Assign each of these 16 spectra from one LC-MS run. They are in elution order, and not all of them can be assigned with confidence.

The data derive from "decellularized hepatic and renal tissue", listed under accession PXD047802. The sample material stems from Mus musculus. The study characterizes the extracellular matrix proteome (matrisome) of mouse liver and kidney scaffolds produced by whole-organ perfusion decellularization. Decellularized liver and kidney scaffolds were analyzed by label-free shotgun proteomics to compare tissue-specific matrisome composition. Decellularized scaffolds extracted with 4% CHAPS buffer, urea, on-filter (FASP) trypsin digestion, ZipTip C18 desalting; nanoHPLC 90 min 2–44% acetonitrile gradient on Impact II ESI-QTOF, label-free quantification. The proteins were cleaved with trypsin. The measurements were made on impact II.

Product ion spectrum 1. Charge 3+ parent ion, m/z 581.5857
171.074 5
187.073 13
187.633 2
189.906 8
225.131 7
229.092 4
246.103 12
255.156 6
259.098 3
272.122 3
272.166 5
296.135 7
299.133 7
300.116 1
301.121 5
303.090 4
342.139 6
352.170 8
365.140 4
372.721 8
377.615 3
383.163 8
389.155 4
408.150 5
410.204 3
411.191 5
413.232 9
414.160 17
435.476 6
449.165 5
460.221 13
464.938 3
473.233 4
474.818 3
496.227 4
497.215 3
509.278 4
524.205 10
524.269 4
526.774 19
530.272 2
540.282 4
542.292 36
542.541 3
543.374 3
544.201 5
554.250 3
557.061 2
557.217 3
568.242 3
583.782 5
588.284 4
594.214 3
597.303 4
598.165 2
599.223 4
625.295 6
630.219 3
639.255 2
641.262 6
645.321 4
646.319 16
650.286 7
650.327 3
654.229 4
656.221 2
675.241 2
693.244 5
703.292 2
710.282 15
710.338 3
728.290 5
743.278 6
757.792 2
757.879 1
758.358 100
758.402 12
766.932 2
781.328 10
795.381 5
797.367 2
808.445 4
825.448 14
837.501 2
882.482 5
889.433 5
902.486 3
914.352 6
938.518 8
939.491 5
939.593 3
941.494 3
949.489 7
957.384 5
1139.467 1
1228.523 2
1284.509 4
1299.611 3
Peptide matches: not identified

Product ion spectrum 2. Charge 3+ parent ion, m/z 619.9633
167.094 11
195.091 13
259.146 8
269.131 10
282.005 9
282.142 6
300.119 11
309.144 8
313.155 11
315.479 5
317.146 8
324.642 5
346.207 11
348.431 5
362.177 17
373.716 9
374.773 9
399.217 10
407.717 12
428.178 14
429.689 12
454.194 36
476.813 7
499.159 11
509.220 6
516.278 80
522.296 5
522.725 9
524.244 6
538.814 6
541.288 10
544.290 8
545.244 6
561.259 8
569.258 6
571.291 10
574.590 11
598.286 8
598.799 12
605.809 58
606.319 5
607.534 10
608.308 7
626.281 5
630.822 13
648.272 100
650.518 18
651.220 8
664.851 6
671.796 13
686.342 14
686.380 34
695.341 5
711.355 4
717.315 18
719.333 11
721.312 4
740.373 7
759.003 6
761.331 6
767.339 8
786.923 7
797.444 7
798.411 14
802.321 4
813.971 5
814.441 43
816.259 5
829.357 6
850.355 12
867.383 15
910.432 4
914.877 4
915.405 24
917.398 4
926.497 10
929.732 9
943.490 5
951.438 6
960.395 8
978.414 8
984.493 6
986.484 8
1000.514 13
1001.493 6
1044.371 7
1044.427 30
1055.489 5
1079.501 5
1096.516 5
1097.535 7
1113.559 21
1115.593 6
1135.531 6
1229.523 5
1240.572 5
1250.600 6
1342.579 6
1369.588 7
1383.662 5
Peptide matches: {"GHP[+15.9949]GP[+15.9949]P[+15.9949]GPP[+15.9949]GEQGLP[+15.9949]GAAGK": "75%", "none of these": "25%"}
Ion assignments: 648.272 (b7), 516.278 (y6), 605.809 (y13²⁺), 814.441 (y9), 454.194 (int. P[+15.9949]GP[+15.9949]P[+15.9949]G), 686.380 (y8), 1044.427 (b11), 915.405 (b10), 1113.559 (y12), 428.178 (int. P[+15.9949]GEQ), 1000.514 (y11), 671.796 (b14²⁺), 195.091 (b2), 429.689 (b9²⁺), 407.717 (y9²⁺), 300.119 (int. P[+15.9949]GE), 719.333 (b15-H2O²⁺), 346.207 (y4), 167.094 (a2), 399.217 (y9-NH3²⁺), 522.725 (b11²⁺), 598.286 (int. P[+15.9949]GEQGL), 1342.579 (b14), 1250.600 (y14-NH3), 943.490 (y10), 1096.516 (y12-NH3), 324.642 (b7²⁺), 1229.523 (b13)

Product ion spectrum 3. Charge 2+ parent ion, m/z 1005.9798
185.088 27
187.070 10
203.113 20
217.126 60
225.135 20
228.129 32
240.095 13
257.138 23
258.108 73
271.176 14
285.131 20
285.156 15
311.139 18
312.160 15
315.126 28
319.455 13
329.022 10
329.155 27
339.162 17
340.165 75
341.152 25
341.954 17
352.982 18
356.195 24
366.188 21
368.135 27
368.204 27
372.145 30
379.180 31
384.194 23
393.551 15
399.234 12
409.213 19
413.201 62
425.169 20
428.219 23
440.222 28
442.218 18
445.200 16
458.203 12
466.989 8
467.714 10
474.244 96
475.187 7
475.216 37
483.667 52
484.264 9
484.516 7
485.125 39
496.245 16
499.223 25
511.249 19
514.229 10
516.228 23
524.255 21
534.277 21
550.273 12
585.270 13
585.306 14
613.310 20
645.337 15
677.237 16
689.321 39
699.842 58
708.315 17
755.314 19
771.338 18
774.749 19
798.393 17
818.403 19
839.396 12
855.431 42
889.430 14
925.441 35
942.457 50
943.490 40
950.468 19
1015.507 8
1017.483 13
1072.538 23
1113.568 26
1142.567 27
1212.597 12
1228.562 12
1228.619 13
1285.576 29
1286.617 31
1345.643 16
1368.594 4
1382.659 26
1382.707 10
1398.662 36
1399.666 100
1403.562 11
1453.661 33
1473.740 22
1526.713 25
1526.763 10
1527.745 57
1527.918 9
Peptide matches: {"GEAGAVGAP[+15.9949]GSAGASGP[+15.9949]GGLPGER": "25%", "GEAGAVGAP[+15.9949]GSAGASGPGGLP[+15.9949]GER": "10%", "none of these": "65%"}
The doubt is over which residue is modified.
Ion assignments, assuming the first: 258.108 (b3), 699.842 (y16²⁺), 942.457 (y10), 855.431 (y9), 1398.662 (y16), 925.441 (y10-NH3), 315.126 (b4), 440.222 (y4-H2O), 1526.713 (y18), 524.255 (b7-H2O), 240.095 (b3-H2O), 187.070 (b2)

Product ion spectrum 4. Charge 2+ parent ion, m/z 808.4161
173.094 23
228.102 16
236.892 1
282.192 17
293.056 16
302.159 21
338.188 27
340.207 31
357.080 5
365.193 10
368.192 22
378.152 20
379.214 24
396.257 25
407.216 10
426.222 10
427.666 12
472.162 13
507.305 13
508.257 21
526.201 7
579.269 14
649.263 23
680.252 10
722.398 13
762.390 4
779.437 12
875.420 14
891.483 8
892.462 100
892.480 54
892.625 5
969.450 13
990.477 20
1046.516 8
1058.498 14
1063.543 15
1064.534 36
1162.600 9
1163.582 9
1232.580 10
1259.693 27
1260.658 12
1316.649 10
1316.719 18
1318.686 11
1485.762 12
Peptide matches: {"GELGPVGNP[+15.9949]GPAGPAGPR": "40%", "none of these": "60%"}
Ion assignments: 892.462 (y10), 368.192 (int. PVGN), 1063.543 (y12), 875.420 (y10-NH3), 722.398 (y8), 1316.649 (y15), 1162.600 (y13), 1046.516 (y12-NH3), 762.390 (y9-NH3)

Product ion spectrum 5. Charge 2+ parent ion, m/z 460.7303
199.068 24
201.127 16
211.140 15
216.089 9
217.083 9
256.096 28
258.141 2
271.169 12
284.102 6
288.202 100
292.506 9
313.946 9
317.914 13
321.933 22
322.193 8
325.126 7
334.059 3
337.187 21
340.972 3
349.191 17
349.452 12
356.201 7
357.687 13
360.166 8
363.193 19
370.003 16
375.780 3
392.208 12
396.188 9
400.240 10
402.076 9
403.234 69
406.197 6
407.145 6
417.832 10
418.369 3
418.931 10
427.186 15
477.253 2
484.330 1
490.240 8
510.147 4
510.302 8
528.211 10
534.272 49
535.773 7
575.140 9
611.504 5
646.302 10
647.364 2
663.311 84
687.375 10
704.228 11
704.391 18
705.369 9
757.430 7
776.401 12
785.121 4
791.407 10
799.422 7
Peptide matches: {"ESGLMDLR": "99%"}
Explained intensity: 34%
Backbone bonds with an ion: 6 of 7
Cleavage: one end was not made by the enzyme
Ion assignments: 288.202 (y2), 403.234 (y3), 534.272 (y4), 256.096 (b3-H2O), 199.068 (b2-H2O), 791.407 (y7), 217.083 (b2), 647.364 (y5)

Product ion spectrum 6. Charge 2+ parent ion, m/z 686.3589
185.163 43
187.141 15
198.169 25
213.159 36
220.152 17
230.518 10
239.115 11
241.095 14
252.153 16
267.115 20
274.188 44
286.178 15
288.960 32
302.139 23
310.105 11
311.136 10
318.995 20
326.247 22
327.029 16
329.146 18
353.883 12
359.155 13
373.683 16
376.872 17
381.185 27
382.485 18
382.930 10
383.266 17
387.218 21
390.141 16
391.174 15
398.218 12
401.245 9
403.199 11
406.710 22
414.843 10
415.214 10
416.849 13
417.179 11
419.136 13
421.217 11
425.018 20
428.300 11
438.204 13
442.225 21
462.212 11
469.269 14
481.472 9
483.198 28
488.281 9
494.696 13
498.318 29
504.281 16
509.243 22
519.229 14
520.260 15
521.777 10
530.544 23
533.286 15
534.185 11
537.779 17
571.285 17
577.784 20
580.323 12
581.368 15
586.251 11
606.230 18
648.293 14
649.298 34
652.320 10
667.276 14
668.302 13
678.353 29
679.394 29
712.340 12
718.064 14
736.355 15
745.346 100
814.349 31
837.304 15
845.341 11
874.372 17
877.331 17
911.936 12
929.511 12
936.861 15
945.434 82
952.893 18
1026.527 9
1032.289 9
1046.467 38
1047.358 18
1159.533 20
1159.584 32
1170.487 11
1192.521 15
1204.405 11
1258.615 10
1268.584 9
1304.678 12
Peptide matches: {"IVLTAEPSGDDVR": "99%"}
Explained intensity: 22%
Backbone bonds with an ion: 7 of 12
Source protein: Collagen alpha-3(VI) chain (Col6a3, E9PWQ3)
Location: 1134-1146
Cleavage: one end was not made by the enzyme
Ion assignments: 745.346 (y7), 945.434 (y9), 274.188 (y2), 185.163 (a2), 1046.467 (y10), 213.159 (b2), 326.247 (b3), 571.285 (y11-H2O²⁺), 648.293 (y6), 1258.615 (y12)

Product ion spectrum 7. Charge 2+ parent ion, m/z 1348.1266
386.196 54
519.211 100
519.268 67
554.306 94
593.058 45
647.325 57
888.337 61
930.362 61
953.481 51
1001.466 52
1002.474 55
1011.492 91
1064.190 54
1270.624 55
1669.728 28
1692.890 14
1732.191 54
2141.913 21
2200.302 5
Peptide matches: none found

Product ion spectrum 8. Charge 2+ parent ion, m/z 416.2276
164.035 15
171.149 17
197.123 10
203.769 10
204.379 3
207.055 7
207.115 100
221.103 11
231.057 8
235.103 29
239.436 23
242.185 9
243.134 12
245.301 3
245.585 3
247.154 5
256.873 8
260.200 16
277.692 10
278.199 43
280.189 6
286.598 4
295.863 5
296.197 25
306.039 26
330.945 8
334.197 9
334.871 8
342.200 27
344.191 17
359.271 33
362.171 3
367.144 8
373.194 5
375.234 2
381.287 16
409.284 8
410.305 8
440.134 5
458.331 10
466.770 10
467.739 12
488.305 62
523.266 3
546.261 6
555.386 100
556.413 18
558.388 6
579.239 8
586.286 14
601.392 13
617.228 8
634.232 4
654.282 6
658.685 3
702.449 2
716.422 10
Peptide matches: {"DDIIDLK": "60%", "none of these": "40%"}
Ion assignments: 488.305 (y4), 260.200 (y2), 601.392 (y5), 716.422 (y6), 242.185 (y2-H2O), 231.057 (b2)

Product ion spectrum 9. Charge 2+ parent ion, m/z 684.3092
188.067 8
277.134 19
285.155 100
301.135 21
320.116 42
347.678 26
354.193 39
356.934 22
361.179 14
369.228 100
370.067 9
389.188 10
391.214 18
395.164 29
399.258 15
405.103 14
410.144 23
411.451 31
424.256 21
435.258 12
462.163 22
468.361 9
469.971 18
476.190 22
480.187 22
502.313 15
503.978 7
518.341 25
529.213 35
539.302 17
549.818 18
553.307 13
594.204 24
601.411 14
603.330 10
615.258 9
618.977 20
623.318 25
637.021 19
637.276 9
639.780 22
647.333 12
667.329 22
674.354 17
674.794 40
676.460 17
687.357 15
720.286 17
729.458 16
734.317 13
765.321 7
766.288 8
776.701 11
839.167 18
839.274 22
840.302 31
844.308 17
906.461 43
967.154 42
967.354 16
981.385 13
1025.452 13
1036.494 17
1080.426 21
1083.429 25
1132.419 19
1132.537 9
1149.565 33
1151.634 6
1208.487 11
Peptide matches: {"SMNEMTASFPPR": "50%", "none of these": "50%"}
Ion assignments: 369.228 (y3), 906.461 (y8), 1149.565 (y10), 462.163 (b4), 674.354 (y6), 981.385 (b9-H2O), 603.330 (y5), 1132.537 (y10-NH3)

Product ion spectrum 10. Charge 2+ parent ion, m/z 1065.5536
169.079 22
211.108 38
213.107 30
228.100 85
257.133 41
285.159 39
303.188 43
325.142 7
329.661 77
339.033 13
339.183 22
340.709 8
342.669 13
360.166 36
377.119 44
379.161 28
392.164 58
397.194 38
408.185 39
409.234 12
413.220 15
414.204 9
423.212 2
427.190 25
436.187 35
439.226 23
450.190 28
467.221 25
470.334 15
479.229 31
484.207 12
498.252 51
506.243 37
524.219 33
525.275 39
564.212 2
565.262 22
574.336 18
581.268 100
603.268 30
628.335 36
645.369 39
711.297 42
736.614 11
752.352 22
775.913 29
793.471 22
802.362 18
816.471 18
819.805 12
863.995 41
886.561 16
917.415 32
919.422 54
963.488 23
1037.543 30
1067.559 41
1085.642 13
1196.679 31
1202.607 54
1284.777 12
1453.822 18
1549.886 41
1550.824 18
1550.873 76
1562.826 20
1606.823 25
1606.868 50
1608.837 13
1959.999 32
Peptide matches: {"GPP[+15.9949]GAQGPP[+15.9949]GSP[+15.9949]GPLGIAGLTGAR": "30%", "none of these": "70%"}
Ion assignments: 581.268 (b7), 1606.868 (y18), 645.369 (y7), 506.243 (b6-H2O), 628.335 (y7-NH3), 917.415 (b11-H2O), 574.336 (y6)

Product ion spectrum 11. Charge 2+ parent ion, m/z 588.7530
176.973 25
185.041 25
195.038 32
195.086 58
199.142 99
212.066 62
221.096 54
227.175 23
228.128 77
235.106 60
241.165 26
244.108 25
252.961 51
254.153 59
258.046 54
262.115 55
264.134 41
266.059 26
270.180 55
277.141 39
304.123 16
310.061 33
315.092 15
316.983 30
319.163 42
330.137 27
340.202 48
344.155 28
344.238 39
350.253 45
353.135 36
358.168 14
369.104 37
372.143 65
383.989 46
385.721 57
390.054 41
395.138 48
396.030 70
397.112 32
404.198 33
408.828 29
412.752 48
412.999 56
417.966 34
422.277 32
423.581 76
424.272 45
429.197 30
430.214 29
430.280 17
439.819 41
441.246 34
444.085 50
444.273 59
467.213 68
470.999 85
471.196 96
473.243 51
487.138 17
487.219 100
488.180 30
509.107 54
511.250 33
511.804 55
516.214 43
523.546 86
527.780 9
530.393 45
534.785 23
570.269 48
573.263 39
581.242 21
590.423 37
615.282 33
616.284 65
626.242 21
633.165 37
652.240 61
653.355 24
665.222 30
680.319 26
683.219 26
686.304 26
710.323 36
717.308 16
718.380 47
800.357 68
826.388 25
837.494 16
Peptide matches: {"VVDDWANDGW": "75%", "none of these": "25%"}
Ion assignments: 199.142 (b2), 800.357 (b7), 262.115 (y2), 615.282 (b5), 429.197 (b4), 686.304 (b6), 244.108 (y2-H2O)

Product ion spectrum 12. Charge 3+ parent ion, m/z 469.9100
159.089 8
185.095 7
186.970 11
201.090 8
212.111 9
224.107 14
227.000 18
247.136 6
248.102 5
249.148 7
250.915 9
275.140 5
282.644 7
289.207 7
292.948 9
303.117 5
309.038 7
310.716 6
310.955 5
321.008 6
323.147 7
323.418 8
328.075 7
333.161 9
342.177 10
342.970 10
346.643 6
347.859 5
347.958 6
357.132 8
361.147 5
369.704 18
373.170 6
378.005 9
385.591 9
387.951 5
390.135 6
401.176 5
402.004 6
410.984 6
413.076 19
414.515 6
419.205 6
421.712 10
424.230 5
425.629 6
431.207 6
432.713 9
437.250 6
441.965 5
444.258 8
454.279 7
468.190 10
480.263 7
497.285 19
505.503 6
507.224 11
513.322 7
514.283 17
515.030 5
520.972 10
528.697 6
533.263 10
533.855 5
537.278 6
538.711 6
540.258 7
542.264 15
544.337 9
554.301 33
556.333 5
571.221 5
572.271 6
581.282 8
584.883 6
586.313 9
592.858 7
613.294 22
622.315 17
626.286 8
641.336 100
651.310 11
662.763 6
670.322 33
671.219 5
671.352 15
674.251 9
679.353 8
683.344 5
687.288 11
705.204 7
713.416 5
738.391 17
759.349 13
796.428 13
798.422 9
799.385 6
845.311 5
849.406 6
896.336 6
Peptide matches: {"RGEAGAAGPSGPAGPR": "85%", "none of these": "15%"}
Explained intensity: 30%
Backbone bonds with an ion: 7 of 15
Source protein: Collagen alpha-2(I) chain (Col1a2, Q01149)
Location: 699-714
Cleavage: one end was not made by the enzyme
Ion assignments: 641.336 (y7), 554.301 (y6), 670.322 (b8), 613.294 (b7), 497.285 (y5), 369.704 (y8²⁺), 738.391 (y8), 542.264 (b6), 480.263 (y5-NH3), 249.148 (y5²⁺), 540.258 (b13²⁺), 849.406 (y10-NH3), 537.278 (y6-NH3)

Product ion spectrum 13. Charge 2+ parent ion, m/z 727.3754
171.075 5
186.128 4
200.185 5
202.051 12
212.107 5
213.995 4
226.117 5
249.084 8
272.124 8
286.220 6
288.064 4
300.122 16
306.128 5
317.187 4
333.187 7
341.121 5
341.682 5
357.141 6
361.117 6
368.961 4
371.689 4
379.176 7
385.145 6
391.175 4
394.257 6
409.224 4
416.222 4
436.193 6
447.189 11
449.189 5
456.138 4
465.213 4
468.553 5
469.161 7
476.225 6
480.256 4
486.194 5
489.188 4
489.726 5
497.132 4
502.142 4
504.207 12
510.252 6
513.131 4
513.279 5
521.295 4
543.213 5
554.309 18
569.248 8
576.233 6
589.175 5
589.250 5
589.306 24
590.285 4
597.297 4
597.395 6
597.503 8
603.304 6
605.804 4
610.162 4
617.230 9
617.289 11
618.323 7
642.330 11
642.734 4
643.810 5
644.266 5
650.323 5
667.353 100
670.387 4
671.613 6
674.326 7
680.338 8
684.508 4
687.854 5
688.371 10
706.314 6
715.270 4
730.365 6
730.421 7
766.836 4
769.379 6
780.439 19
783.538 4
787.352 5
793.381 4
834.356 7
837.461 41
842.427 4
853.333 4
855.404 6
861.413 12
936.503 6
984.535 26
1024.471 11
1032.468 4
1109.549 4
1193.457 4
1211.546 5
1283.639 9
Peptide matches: {"GLP[+15.9949]GEFGLP[+15.9949]GPAGPR": "65%", "GLP[+15.9949]GEFGLPGPAGP[+15.9949]R": "5%", "none of these": "30%"}
The doubt is over which residue is modified.
Ion assignments, assuming the first: 667.353 (y7), 837.461 (y9), 984.535 (y10), 780.439 (y8), 554.309 (y6), 300.122 (int. P[+15.9949]GE), 504.207 (int. P[+15.9949]GEFG), 447.189 (int. P[+15.9949]GEF), 617.289 (b6), 642.330 (y13²⁺), 1283.639 (y13), 674.326 (b7), 769.379 (b8-H2O), 650.323 (y7-NH3), 480.256 (y5-NH3)

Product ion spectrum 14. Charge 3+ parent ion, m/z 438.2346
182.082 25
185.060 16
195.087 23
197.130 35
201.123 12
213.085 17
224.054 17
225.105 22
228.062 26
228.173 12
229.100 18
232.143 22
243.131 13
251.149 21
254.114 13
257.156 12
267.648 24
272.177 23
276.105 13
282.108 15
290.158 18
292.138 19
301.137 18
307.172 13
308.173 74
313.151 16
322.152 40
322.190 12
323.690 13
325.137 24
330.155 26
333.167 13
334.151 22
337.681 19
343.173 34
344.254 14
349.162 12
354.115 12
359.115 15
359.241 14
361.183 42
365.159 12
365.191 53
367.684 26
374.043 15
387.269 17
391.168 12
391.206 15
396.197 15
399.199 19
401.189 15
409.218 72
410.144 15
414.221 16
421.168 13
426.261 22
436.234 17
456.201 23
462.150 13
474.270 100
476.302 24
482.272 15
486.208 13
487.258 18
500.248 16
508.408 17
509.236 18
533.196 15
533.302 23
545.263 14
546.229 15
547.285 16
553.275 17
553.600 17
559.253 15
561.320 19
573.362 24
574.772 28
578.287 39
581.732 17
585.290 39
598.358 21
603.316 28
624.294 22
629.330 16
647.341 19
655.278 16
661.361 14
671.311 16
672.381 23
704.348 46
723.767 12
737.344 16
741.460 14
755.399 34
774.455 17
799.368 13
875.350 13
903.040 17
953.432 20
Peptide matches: {"GHLTISTELEGR": "99%"}
Explained intensity: 25%
Backbone bonds with an ion: 9 of 11
Source protein: Nidogen-1 (Nid1, P10493)
Location: 542-553
Cleavage: one end was not made by the enzyme
Ion assignments: 474.270 (y4), 308.173 (b3), 409.218 (b4), 704.348 (y6), 361.183 (y3), 585.290 (y5-H2O), 343.173 (y3-H2O), 603.316 (y5), 195.087 (b2), 232.143 (y2), 290.158 (b3-H2O), 396.197 (y7²⁺), 391.206 (b4-H2O)

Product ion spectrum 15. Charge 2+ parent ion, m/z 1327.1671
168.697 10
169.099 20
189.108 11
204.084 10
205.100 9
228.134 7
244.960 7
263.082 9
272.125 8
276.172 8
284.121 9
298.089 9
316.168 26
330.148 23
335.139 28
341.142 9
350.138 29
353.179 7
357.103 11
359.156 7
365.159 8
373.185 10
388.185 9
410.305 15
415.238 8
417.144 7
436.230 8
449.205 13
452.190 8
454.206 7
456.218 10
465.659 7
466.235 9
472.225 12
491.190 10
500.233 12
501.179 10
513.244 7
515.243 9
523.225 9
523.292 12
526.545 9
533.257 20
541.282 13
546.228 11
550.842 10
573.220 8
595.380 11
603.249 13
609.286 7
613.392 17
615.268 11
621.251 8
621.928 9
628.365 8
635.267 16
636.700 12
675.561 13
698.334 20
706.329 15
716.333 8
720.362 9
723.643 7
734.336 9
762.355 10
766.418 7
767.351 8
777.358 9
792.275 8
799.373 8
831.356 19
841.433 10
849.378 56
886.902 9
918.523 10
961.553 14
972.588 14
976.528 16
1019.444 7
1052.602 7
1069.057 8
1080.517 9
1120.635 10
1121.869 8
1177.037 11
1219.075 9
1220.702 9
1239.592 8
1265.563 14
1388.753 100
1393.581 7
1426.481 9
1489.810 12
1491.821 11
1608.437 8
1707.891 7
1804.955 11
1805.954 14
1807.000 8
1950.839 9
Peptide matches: {"SFDVDGLDPAFTPATGTPVLGGLSYR": "90%"}
Explained intensity: 32%
Backbone bonds with an ion: 9 of 25
Source protein: Arginase-1 (Arg1, Q61176)
Location: 230-255
Cleavage: one end was not made by the enzyme
Ion assignments: 1388.753 (y14), 849.378 (b8), 350.138 (b3), 316.168 (int. PAF), 831.356 (b8-H2O), 1805.954 (y18 isotope), 961.553 (y9), 1265.563 (b12), 603.249 (b6-H2O), 449.205 (b4), 1489.810 (y15), 1804.955 (y18), 546.228 (b5-H2O), 734.336 (b7), 284.121 (int. DPA), 272.125 (int. VDG), 621.251 (b6), 716.333 (b7-H2O), 228.134 (int. LGG), 1707.891 (y17)

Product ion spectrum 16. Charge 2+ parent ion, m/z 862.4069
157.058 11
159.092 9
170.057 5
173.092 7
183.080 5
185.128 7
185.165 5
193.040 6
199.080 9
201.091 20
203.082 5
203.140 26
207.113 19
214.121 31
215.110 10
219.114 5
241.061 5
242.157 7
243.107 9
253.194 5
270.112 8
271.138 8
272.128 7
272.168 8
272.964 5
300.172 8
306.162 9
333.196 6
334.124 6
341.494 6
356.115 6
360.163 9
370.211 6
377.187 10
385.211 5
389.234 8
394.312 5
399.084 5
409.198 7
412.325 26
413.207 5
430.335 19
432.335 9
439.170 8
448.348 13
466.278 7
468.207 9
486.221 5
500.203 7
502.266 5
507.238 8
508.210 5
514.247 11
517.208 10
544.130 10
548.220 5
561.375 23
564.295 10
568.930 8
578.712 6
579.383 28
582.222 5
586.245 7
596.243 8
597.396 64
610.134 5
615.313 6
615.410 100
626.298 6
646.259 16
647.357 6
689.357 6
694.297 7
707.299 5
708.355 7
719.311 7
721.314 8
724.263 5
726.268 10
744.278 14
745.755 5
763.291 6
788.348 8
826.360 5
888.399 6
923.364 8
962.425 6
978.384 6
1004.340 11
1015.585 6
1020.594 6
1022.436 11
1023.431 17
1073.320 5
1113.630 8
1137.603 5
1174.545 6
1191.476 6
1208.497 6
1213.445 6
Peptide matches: {"VNYEGGTWDWIAEAL": "70%", "none of these": "30%"}
Ion assignments: 214.121 (b2), 203.140 (y2), 1022.436 (b9), 377.187 (b3), 360.163 (b3-NH3), 159.092 (imm W), 721.314 (b7), 1208.497 (b10), 1191.476 (b10-NH3), 385.211 (y4-H2O)